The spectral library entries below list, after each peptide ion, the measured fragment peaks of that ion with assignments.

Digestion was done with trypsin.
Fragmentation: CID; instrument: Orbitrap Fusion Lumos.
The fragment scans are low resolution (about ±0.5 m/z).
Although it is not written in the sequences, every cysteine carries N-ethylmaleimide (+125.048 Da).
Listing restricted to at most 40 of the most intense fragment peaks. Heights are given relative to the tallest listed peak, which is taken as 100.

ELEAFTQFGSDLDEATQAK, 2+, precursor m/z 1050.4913
```
425.18 | 8.0 <b4-H2O>
447.18 | 10.5 <y4>
518.17 | 8.6 <y5>
572.05 | 9.1 <b5-H2O>
590.03 | 10.0 <b5>
647.05 | 13.3 <y6>
655.02 | 9.8
673.02 | 11.6 <b6-H2O>
691.07 | 7.6 <b6>
762.25 | 21.2 <y7>
801.24 | 13.2 <b7-H2O>
819.07 | 15.9 <b7>
829.11 | 7.1 <y15 2+>
855.64 | 9.4
864.73 | 9.4 <y16 2+>
875.26 | 13.4 <y8>
929.19 | 11.1 <y17 2+>
948.30 | 30.0 <b8-H2O>
966.23 | 24.0 <b8>
990.21 | 21.7 <y9>
1005.20 | 11.4 <b9-H2O>
1014.45 | 7.5
1015.32 | 9.0
1023.38 | 12.1 <b9>
1032.27 | 25.4
1077.35 | 24.5 <y10>
1092.24 | 7.6 <b10-H2O>
1134.44 | 100.0 <y11>
1225.59 | 7.6 <b11>
1263.57 | 8.4 <y12-H2O>
1281.58 | 87.8 <y12>
1338.43 | 11.3 <b12>
1392.47 | 13.5 <y13-NH3>
1409.56 | 17.8 <y13>
1510.59 | 50.8 <y14>
1582.68 | 7.6 <b14>
1653.61 | 9.3 <b15>
1657.57 | 12.4 <y15>
1882.68 | 10.6 <b17>
1953.74 | 7.5
```
Probability correct: 0.99

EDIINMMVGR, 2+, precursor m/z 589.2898
```
187.16 | 11.4
215.09 | 12.2 <y2-NH3>
232.14 | 21.3 <y2>
331.15 | 25.1 <y3>
340.04 | 7.8 <b3-H2O>
358.08 | 15.2 <b3>
410.59 | 6.5 <y7 2+>
425.15 | 15.4
443.20 | 7.5 <a4>
453.01 | 16.7 <b4-H2O>
462.19 | 46.4 <y4>
471.12 | 12.6 <b4>
474.14 | 28.1
476.07 | 6.5
490.29 | 7.3
504.20 | 7.0
532.46 | 13.2
544.22 | 9.7
553.24 | 6.7
561.09 | 15.9
566.92 | 23.5
571.18 | 57.9
572.19 | 30.0
580.25 | 27.0 <prec-H2O 2+>
593.02 | 24.0
698.26 | 40.6 <b6-H2O>
707.18 | 85.1 <y6>
716.25 | 11.7 <b6>
820.22 | 35.2 <y7>
829.19 | 14.1 <b7-H2O>
846.99 | 8.2
848.26 | 11.1
851.34 | 6.7
928.24 | 16.5
933.25 | 8.8
946.24 | 9.6 <b8>
950.43 | 13.8
962.15 | 18.2
963.34 | 100.0
1031.42 | 8.8 <y9-NH3>
```
Probability correct: 0.99

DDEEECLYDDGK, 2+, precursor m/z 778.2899
```
272.11 | 8.3
373.03 | 10.2
386.93 | 9.5
419.09 | 15.2
434.03 | 21.6 <y4>
488.90 | 8.8 <b4>
502.34 | 9.1
515.33 | 10.6
532.11 | 11.2
549.80 | 11.0
576.06 | 8.2
596.91 | 24.5
598.22 | 9.4
604.07 | 8.3
614.09 | 8.2
617.76 | 18.0
647.01 | 14.1
663.08 | 12.2 <y10 2+>
679.04 | 7.6
724.00 | 8.3
732.11 | 14.2
733.11 | 13.2
734.21 | 10.1
742.17 | 12.0
743.30 | 13.0
755.91 | 7.7
760.22 | 100.0
761.25 | 32.2
769.18 | 22.5 <prec-H2O 2+>
938.21 | 46.8 <y7>
959.15 | 14.4 <b7>
1023.79 | 10.8
1025.03 | 10.6
1027.48 | 12.9
1067.45 | 26.5
1122.26 | 22.8 <b8>
1196.16 | 9.5
1283.48 | 9.8
1284.55 | 24.3
1324.75 | 8.9
```
Probability correct: 0.99

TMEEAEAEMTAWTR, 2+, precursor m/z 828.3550
```
276.08 | 19.0 <y2>
462.08 | 88.1 <y3>
533.09 | 100.0 <y4>
541.09 | 12.2
544.08 | 25.4 <b5-H2O>
561.88 | 11.3 <b5>
634.07 | 86.1 <y5>
672.97 | 29.6 <b6-H2O>
691.01 | 35.3 <b6>
699.91 | 12.7
712.05 | 37.3 <y12 2+>
727.60 | 13.2
743.94 | 22.5 <b7-H2O>
745.16 | 12.8
762.26 | 44.8 <b7>
765.23 | 72.4 <y6>
781.98 | 16.0
797.28 | 11.8
798.25 | 16.9
810.08 | 26.1
810.76 | 25.7
811.53 | 23.5
819.19 | 39.2 <prec-H2O 2+>
873.07 | 23.7 <b8-H2O>
890.98 | 48.5 <b8>
894.22 | 86.9 <y7>
905.33 | 11.2
965.30 | 92.1 <y8>
1003.93 | 12.2
1022.14 | 41.6 <b9>
1094.26 | 49.5 <y9>
1105.31 | 18.0 <b10-H2O>
1123.22 | 48.5 <b10>
1165.54 | 28.3 <y10>
1176.40 | 66.7
1194.33 | 34.8 <b11>
1294.32 | 16.1 <y11>
1362.44 | 15.1 <b12-H2O>
1380.46 | 29.5 <b12>
1381.34 | 12.5 <b12 isotope>
```
Probability correct: 0.99